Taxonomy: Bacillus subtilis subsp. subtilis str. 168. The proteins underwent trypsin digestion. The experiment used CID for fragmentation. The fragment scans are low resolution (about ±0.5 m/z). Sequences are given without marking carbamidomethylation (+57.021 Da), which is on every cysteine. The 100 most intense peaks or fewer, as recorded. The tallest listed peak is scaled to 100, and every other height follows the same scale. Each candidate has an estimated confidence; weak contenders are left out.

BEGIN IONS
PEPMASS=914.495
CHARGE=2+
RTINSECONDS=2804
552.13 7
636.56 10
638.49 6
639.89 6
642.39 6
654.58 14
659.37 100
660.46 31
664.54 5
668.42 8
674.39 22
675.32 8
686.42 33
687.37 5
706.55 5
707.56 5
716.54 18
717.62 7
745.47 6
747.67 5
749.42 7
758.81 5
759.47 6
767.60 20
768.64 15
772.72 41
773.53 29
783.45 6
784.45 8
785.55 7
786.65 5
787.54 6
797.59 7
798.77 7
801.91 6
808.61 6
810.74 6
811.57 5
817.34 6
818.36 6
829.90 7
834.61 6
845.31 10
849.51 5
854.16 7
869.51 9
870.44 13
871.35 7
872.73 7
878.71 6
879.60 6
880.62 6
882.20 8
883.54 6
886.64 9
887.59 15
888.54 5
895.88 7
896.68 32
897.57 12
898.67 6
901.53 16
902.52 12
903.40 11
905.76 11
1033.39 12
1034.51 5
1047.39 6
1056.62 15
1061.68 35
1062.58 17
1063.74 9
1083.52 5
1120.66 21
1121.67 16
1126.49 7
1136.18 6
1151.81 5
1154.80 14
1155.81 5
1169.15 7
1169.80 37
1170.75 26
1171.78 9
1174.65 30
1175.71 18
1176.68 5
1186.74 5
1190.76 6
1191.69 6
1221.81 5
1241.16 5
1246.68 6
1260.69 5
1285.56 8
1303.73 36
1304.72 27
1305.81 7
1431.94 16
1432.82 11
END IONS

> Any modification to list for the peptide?
No modification to report.

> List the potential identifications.
GLIIKELCELPSNWR [99%]

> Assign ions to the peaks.
636.56: b6-H2O
642.39: y5-NH3
654.58: b6
659.37: y5
660.46: y5 M+1
716.54: y11++
767.60: b7
883.54: y7-H2O
901.53: y7
902.52: y7 M+1
905.76: precursor-H2O++
1056.62: b9
1061.68: y8
1062.58: y8 M+1
1151.81: b10-H2O
1169.80: b10
1170.75: b10 M+1
1174.65: y9
1175.71: y9 M+1
1303.73: y10
1304.72: y10 M+1
1431.94: y11
1432.82: y11 M+1